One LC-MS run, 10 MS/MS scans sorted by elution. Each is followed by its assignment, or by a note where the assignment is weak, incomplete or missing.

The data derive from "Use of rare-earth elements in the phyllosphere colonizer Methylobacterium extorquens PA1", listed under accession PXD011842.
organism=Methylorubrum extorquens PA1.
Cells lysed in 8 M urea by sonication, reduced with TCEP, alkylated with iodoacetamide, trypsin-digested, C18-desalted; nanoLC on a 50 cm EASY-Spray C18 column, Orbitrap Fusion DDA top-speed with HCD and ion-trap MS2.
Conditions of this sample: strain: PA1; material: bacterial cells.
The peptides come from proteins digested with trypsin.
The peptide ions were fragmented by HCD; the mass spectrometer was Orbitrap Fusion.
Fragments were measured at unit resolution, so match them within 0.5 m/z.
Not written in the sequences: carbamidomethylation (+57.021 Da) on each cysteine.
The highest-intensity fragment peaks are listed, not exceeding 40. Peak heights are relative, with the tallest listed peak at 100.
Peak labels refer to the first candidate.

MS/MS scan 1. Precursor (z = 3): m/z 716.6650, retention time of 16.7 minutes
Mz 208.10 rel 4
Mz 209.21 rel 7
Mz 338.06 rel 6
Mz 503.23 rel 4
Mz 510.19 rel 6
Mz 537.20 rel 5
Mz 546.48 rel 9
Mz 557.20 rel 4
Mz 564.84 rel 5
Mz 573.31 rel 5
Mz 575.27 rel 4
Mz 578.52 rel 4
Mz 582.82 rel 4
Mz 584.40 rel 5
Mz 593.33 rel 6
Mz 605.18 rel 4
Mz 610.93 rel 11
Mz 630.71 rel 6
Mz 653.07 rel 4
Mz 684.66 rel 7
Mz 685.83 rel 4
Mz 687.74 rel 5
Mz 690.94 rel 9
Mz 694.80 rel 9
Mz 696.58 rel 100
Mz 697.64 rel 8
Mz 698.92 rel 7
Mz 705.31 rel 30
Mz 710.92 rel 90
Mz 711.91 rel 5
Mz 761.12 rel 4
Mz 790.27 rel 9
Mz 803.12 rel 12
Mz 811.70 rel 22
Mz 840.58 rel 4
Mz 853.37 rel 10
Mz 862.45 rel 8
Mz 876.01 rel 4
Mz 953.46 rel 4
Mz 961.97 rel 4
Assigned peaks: 696.58 -> y12^2, 710.92 -> precursor-18^3, 811.70 -> y14^2, 610.93 -> y11^2 or b16^3, 853.37 -> y15-17^2 or y15-18^2, 546.48 -> y10^2, 510.19 -> b5-17, 338.06 -> b3-17, 961.97 -> y17^2, 208.10 -> b2-18, 761.12 -> y13^2
Top candidate: QPEATTEK(carb)ESSSERPEGSR [possible]

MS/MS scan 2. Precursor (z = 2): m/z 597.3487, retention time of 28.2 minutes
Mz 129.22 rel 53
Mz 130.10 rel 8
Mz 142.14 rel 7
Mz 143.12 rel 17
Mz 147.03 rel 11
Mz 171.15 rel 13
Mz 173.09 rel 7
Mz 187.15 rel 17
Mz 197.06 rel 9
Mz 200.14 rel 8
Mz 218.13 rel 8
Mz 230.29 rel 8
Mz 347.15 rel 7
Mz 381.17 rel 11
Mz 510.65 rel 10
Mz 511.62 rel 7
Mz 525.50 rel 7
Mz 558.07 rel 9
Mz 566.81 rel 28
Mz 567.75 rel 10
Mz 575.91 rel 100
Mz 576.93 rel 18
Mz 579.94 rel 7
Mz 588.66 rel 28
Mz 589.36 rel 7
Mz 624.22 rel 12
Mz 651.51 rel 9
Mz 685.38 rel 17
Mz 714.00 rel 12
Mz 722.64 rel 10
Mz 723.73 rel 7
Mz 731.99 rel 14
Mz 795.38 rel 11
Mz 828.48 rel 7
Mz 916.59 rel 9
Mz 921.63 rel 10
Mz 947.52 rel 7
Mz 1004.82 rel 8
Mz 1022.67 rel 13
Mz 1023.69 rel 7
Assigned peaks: no assignments
Top candidate: unknown

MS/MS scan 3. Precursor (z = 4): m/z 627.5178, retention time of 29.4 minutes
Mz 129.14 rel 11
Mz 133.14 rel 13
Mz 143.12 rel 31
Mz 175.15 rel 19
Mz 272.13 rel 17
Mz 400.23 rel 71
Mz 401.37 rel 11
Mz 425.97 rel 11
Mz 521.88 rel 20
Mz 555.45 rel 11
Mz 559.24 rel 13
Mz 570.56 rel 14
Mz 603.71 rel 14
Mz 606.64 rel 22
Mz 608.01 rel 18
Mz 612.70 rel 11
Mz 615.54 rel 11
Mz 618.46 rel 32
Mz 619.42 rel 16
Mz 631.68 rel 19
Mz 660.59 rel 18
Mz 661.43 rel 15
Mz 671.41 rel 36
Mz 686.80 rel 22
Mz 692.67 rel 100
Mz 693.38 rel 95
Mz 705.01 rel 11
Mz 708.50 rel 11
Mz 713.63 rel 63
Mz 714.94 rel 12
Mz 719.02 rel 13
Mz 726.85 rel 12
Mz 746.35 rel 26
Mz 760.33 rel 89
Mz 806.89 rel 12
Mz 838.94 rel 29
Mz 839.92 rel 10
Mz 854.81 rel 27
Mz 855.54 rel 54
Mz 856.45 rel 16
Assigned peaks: 692.67 -> y18^3, 400.23 -> y3, 175.15 -> y1, 660.59 -> y17^3, 272.13 -> b2, 708.50 -> b12-18^2, 401.37 -> y3 M+1
Top candidate: (carb)-DICPSAM(ox)GYHNQGHDSYDPKR [unlikely]

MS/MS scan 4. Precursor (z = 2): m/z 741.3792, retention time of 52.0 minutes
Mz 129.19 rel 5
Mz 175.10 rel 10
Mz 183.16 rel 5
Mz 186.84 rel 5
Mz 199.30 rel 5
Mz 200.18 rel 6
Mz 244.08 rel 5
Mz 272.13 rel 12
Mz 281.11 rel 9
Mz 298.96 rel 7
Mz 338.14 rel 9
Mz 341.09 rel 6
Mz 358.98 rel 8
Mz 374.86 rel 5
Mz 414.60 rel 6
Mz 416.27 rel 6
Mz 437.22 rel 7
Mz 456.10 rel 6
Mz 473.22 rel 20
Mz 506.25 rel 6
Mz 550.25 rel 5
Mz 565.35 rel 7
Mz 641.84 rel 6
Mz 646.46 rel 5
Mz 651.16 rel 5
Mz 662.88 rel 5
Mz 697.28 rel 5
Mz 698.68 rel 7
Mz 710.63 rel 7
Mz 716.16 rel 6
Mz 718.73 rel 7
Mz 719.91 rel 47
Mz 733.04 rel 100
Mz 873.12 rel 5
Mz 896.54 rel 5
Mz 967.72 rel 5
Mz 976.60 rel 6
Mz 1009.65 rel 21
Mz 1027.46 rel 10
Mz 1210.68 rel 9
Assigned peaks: 1009.65 -> y9, 473.22 -> b4, 175.10 -> y1, 338.14 -> y2, 341.09 -> b3-17, 200.18 -> b1, 641.84 -> y12^2, 456.10 -> b4-17, 506.25 -> y4, 976.60 -> b9
Top candidate: (carb)-RASDGYVLAPAYR [possible]

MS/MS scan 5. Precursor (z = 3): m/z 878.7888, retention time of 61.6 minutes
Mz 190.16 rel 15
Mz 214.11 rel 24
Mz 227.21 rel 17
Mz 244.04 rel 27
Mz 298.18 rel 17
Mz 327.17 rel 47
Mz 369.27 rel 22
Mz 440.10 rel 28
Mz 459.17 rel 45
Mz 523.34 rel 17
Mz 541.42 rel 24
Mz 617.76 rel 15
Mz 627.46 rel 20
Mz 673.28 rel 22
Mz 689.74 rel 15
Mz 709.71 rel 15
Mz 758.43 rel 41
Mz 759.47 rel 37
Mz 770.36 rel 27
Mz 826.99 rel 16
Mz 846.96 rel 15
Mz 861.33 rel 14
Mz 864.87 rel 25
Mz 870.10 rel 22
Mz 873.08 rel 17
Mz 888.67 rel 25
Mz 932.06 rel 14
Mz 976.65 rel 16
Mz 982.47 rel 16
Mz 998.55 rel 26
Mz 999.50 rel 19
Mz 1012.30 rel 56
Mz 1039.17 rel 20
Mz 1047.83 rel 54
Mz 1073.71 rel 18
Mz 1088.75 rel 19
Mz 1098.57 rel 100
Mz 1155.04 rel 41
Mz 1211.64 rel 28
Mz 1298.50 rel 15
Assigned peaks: 1012.30 -> y19^2, 1047.83 -> y20^2, 327.17 -> b3, 459.17 -> y4, 1155.04 -> y22^2, 440.10 -> b4, 770.36 -> y22^3, 541.42 -> b5, 214.11 -> b2, 1088.75 -> b21^2, 1073.71 -> y10, 523.34 -> b5-18, 873.08 -> precursor-18^3, 976.65 -> y18^2 or y9, 932.06 -> y17-18^2, 861.33 -> y8
Top candidate: (carb)-AVLLTAAAQRHEAGEPDTATEQALK [possible]

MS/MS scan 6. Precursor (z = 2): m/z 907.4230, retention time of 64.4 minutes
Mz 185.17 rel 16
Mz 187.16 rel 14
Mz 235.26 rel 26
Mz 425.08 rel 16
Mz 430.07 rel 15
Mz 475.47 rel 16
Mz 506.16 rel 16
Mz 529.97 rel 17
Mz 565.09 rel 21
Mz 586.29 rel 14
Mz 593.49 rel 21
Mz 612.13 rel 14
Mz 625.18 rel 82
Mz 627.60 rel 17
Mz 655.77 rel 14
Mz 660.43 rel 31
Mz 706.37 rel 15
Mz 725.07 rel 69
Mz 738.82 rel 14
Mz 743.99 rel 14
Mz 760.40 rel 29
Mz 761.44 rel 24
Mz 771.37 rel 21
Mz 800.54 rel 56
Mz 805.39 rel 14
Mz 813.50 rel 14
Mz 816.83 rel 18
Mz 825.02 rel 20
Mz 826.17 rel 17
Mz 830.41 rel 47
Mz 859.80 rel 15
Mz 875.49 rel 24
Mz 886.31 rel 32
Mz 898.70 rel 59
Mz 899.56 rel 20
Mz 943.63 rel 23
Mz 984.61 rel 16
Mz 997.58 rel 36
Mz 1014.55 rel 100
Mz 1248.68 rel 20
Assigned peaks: 1014.55 -> b9, 625.18 -> b11^2, 725.07 -> b13^2, 898.70 -> precursor-18^2, 800.54 -> y7, 830.41 -> b7, 660.43 -> b12^2, 760.40 -> b14^2, 943.63 -> b8, 825.02 -> b15^2, 1248.68 -> b11, 984.61 -> y9, 813.50 -> b7-17
Top candidate: (carb)-ERADTVDLAPHAEAEF [unlikely]

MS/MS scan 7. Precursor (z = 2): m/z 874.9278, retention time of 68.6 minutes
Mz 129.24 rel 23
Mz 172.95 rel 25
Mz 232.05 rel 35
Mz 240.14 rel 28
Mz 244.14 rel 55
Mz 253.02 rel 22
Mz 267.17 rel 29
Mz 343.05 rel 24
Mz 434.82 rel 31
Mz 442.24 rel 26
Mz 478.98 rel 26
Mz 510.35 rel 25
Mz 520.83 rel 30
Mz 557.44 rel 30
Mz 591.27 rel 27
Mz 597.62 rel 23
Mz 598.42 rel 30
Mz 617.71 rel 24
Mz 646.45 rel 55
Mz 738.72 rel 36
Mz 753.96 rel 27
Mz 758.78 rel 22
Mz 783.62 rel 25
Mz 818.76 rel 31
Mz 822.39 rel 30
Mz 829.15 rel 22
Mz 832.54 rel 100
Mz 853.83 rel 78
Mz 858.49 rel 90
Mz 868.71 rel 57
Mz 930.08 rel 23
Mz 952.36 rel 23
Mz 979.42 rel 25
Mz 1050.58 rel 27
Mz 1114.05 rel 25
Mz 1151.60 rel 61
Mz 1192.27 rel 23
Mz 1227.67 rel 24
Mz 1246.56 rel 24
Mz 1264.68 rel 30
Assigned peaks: 1151.60 -> y10, 244.14 -> b2, 598.42 -> b5, 1264.68 -> y11, 1050.58 -> y9, 1246.56 -> y11-18
Top candidate: (carb)-EALKITWDDSAAETR [unlikely]

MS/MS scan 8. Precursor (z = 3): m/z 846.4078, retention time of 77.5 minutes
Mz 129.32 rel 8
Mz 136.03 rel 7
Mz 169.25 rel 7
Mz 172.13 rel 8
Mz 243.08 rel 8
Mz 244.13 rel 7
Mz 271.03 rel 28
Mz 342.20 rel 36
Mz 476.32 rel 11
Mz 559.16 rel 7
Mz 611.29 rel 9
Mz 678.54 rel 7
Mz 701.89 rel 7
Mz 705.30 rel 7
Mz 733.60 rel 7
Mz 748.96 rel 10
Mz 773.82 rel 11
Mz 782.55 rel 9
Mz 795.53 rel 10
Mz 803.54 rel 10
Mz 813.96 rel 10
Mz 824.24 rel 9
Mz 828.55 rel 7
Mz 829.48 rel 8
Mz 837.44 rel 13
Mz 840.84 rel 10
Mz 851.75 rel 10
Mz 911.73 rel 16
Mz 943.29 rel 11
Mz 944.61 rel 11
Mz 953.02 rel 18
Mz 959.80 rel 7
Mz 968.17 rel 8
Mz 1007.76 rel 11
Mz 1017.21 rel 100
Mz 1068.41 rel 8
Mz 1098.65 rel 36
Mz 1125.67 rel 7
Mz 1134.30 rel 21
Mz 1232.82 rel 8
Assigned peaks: 1017.21 -> y17^2, 1098.65 -> y18^2, 342.20 -> b4, 271.03 -> b3, 1134.30 -> y19^2, 911.73 -> y15^2, 773.82 -> b14^2, 795.53 -> b8-18, 748.96 -> y12^2, 840.84 -> precursor-18^3, 968.17 -> y16^2 or b17^2, 829.48 -> b15-18^2, 172.13 -> b2, 678.54 -> y17^3, 136.03 -> imm(Y), 733.60 -> y6
Top candidate: (carb)-GAVAYPNPIDRFSDEEMRDALK [possible]

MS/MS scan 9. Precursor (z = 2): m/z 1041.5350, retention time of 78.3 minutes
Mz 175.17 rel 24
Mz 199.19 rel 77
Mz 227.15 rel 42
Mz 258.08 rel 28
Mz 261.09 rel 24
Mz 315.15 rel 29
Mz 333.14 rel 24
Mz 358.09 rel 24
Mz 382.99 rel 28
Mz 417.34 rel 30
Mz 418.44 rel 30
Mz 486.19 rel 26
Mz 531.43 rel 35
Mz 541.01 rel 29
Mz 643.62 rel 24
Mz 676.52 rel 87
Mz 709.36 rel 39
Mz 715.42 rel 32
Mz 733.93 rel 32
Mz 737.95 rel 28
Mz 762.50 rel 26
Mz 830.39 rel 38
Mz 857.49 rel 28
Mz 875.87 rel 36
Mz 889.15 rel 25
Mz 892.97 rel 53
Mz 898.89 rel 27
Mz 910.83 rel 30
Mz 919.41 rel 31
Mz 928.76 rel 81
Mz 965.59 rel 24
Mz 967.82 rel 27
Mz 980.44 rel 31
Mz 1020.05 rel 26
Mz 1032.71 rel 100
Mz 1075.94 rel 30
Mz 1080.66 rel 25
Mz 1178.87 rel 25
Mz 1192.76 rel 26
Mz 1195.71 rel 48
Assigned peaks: 1032.71 -> precursor-18^2, 676.52 -> y13^2, 928.76 -> y18^2, 199.19 -> a2, 892.97 -> y17^2, 1195.71 -> y11, 227.15 -> b2, 830.39 -> y8, 733.93 -> y14^2 or b14^2, 715.42 -> y7, 417.34 -> y3, 541.01 -> y10^2, 762.50 -> y15^2, 1080.66 -> y10, 175.17 -> y1
Top candidate: LIANFGN(deam)GVDHIDVAGALER [probable]
Theoretical neutral mass: 2081.0542 Da
Matched intensity: 51%
Stretches of unproven order: N4-F5, G6-N7, G8-V9, H11-I12, V14-A17, L18-E19

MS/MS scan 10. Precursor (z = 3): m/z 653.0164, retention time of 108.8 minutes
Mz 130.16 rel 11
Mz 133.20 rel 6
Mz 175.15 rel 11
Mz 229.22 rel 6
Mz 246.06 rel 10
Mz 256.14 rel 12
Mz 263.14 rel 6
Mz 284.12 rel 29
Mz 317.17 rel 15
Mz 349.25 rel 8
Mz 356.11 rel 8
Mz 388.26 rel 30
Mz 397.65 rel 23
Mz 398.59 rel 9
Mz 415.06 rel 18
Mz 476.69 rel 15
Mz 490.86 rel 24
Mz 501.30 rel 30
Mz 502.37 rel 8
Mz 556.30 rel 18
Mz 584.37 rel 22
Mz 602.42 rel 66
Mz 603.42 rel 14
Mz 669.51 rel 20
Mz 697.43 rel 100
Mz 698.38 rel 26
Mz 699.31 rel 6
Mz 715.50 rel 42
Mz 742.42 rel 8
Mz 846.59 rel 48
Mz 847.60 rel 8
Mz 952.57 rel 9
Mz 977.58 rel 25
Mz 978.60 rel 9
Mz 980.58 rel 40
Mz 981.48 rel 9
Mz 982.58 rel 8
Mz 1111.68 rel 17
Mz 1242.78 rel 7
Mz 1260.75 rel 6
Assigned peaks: 697.43 -> b6, 602.42 -> y6, 846.59 -> y8, 715.50 -> y7, 980.58 -> b8, 501.30 -> y5, 388.26 -> y4, 698.38 -> b6 M+1, 977.58 -> y9, 490.86 -> b8^2, 397.65 -> b7^2, 584.37 -> b5, 669.51 -> b11-18^2 or a6, 556.30 -> b9^2, 1111.68 -> b9, 317.17 -> y3, 603.42 -> y6 M+1, 175.15 -> y1, 246.06 -> y2, 952.57 -> a8, 978.60 -> y9 M+1, 981.48 -> b8 M+1, 349.25 -> b6^2, 502.37 -> y5 M+1, 356.11 -> b3, 1260.75 -> y11
Top candidate: (carb)-GRVPMLPWMMLTLAAAR [possible]